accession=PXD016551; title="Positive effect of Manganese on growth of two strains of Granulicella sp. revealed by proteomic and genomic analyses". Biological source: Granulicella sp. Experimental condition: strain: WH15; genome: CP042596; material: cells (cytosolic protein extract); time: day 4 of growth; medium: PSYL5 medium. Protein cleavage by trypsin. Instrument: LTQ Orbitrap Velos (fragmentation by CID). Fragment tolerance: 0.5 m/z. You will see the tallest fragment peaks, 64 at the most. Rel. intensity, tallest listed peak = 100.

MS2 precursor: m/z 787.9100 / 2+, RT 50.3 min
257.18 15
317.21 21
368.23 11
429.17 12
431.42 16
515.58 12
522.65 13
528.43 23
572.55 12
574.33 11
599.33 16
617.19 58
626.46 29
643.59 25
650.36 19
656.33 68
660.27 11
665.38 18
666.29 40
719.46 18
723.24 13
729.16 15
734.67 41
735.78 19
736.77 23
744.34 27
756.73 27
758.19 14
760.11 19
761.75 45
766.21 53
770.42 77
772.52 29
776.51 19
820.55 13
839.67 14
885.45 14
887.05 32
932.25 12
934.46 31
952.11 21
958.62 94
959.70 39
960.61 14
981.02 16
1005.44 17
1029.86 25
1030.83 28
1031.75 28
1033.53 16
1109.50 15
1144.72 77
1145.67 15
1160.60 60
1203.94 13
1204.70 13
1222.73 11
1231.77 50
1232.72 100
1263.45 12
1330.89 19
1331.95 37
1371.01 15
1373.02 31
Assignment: MIVSN[+0.9840]AGEEGAVVIGK (confidence 0.95)
Modifications: deamidation on N5 | Calculated mass: 1573.8022 Da | Explained intensity: 34% | Backbone bonds with an ion: 8 of 15 | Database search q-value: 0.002 | Precursor neutral mass: 1573.805 Da
Labelled peaks: y3 at 317.21, y7 at 643.59, y8 at 772.52, y10 at 958.62, y11 at 1029.86, y12 at 1144.72, y13 at 1231.77, y14 at 1330.89, y14++ at 666.29, b4 at 431.42, y7-NH3 at 626.46, b5-H2O at 528.43, b6-H2O at 599.33, b7-H2O at 656.33, y5 or y11++ at 515.58, y10 13C at 959.70, y12 13C at 1145.67